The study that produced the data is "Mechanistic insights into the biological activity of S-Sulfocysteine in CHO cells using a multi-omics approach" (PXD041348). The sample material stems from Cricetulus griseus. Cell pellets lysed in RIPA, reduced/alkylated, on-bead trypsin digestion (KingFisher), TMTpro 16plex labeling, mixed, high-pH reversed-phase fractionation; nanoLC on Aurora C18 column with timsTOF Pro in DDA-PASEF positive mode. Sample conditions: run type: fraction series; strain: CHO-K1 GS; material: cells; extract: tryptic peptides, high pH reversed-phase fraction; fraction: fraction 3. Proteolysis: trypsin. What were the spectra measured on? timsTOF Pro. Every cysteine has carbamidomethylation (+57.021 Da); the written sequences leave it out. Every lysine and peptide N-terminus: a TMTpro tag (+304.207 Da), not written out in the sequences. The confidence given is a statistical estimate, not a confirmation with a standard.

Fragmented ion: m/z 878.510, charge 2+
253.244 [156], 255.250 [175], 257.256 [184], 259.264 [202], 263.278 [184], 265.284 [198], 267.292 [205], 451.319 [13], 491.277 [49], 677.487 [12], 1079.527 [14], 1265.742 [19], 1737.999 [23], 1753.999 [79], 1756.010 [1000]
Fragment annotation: 451.319 is y1; 491.277 is b2; 677.487 is y3; 1079.527 is b7; 1265.742 is y8; 1756.010 is parent
Leading candidate: ADPSQFELLK [probable]
Calculated mass: 1755.0064 Da